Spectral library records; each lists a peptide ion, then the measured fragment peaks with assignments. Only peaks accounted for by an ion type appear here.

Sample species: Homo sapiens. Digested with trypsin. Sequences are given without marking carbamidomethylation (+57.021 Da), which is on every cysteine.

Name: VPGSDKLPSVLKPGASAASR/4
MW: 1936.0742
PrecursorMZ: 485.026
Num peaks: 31
127.087 25 int. PG-CO
155.082 50 int. PG
157.097 31 int. PS-CO
158.093 21 y1-NH3
159.077 17 int. AS
169.134 54 a2
175.119 76 y1
185.092 68 int. PS
197.129 43 b2
226.119 20 int. PGA
230.115 19 int. ASA
242.186 57 int. KL
266.149 37 int. PSV-H2O
284.160 76 int. PSV
333.190 36 y3
357.140 62 int. PGSD
397.245 40 int. LPSV
404.227 38 y4
491.262 33 y5
525.343 38 int. PSVLK
562.304 33 y6
580.993 65 y18(3+)
598.320 135 int. PGSDKL
619.316 74 y7
716.368 999 y8
844.461 187 y9
881.475 36 b9
957.550 24 y10
1143.650 150 y12
1240.700 775 y13
1838.013 225 y19
Confidence: almost certain

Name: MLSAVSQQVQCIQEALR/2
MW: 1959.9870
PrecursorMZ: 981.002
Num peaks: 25
175.119 289 y1
217.137 205 a2
245.131 209 b2
258.145 160 int. SAV
314.154 162 b3-H2O
332.163 101 b3
344.157 92 int. SQQ
359.242 160 y3
385.193 262 b4-H2O
403.202 159 b4
443.223 63 int. VSQQ
488.284 81 y4
502.271 113 b5
616.343 216 y5
729.429 112 y6
845.413 61 b8
889.453 551 y7
1017.513 999 y8
1116.578 744 y9
1227.616 81 y10-NH3
1244.634 793 y10
1372.687 398 y11
1442.702 149 y12-NH3
1459.740 877 y12
1558.789 175 y13
Confidence: almost certain